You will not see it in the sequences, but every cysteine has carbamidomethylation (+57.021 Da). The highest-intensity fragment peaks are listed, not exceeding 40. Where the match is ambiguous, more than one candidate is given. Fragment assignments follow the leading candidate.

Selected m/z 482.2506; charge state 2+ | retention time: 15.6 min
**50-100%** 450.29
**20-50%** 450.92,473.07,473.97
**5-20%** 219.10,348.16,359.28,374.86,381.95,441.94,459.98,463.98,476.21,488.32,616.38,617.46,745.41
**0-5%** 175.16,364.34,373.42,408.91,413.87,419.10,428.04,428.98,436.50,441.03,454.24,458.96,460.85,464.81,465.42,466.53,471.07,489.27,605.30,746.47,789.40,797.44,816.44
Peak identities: [(175.16, "y1"), (219.10, "b2"), (348.16, "b3"), (359.28, "y3"), (473.07, "parent-H2O^2"), (476.21, "b4"), (488.32, "y4"), (489.27, "y4 isotope"), (605.30, "b5"), (616.38, "y5"), (617.46, "y5 isotope"), (745.41, "y6"), (746.47, "y6 isotope"), (789.40, "b7"), (816.44, "y7")]
Putative IDs:
* M(+15.99)AEKEALR (prob. 0.99)
Formula: C39H70N12O14S
Theoretical neutral mass: 962.4855 Da
Precursor error: +1.2 ppm
Intensity explained: 32%
Bonds covered: 6 of 7
Measured neutral mass: 962.487 Da
Peptide ends: one end was not made by the enzyme

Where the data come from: Sample conditions: run type: standard; material: synthetic tryptic peptide pool. Note that the data were acquired on Orbitrap Fusion ETD with CID fragmentation. Fragments were measured at unit resolution, so match them within 0.5 m/z. The peptides are synthetic standards.